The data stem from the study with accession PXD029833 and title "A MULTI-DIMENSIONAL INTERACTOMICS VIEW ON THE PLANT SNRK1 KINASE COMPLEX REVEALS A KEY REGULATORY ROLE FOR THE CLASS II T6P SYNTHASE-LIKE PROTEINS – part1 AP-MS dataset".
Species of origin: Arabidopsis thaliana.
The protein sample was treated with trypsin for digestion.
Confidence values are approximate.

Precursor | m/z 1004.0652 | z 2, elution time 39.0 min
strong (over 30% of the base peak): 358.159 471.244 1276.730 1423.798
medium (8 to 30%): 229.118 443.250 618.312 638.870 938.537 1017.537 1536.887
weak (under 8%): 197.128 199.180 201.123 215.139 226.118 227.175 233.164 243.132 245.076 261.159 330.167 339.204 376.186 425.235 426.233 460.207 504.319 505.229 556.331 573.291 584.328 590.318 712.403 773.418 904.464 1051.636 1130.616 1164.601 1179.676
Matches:
1. LDEIIFPQISSFLMLIK | 0.99
PTMs: none; Chemical formula: C96H155N19O25S; Precursor error: -0.2 ppm; Share of listed intensity explained: 84%; Cleavages seen: 8 of 16; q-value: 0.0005; Measured neutral mass: 2006.116 Da; Residues the ladder does not order: L1-D2, Q8-I9, S10-L13, M14-K17
Peak labels: y(4) at 504.319, y(8) at 938.537, y(10) at 1179.676, y(11) at 1276.730, y(11) 2+ at 638.870, y(12) at 1423.798, y(12) 2+ at 712.403, y(13) at 1536.887, b(2) at 229.118, b(3) at 358.159, b(4) at 471.244, b(5) at 584.328, a(2) at 201.123, a(3) at 330.167, a(4) at 443.250, a(5) at 556.331, int(II-CO) at 199.180, int(EI-CO) at 215.139, int(PQ) at 226.118, int(II) at 227.175, int(IF-CO) at 233.164, int(EI) at 243.132, int(DE) at 245.076, int(IF) at 261.159, int(PQI) at 339.204, int(PQIS) at 426.233